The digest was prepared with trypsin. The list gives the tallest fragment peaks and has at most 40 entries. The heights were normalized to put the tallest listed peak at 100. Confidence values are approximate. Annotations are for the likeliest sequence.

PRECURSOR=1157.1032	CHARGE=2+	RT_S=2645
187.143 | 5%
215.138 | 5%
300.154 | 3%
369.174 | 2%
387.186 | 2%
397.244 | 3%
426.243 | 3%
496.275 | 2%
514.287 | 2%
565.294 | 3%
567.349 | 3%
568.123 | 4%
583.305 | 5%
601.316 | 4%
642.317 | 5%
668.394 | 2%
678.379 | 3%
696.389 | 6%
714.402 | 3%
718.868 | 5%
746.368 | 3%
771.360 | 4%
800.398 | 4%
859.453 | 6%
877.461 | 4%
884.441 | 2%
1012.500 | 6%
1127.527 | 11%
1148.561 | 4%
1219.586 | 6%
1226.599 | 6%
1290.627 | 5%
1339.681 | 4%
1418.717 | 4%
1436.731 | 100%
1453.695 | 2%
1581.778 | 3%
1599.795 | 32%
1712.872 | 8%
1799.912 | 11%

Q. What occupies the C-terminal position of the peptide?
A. Lysine [K].

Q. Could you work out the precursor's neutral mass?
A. 2312.192 Da, from (m/z − 1.00728) × 2.

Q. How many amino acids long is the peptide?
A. Residue count: 21.

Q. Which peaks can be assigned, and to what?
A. {"y4": 426.24, "y6 +SE": 642.32, "y7 +E": 771.36, "y8 +I": 884.44, "y9 +Q": 1012.50, "y10 +D": 1127.53, "y11 +V": 1226.60, "y12 +L": 1339.68, "y13 +P": 1436.73, "y13++": 718.87, "y14 +Y": 1599.80, "y14++": 800.40, "y15 +L": 1712.87, "y16 +S": 1799.91, "b2 +TL": 215.14, "b5 +LGE": 514.29, "b6 +S": 601.32, "b7 +L": 714.40, "b8 +Y": 877.46, "y13-H2O": 1418.72, "y14-H2O": 1581.78, "b5-H2O": 496.28, "b6-H2O": 583.31, "b7-H2O": 696.39, "b8-H2O": 859.45, "a2": 187.14, "LGE internal": 300.15, "LGES internal": 387.19}

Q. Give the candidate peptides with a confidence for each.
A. TLLGESLYPLVDQIESEHAAK
P(correct): 99%

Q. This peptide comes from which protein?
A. Polyadenylate-binding protein 4 (PAB4, O22173), residues 576 to 596; it is shared, with other genes numbering 2.

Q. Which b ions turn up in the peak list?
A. b2, b5, b6, b7 and b8.

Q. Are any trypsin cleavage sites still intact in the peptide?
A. None were missed.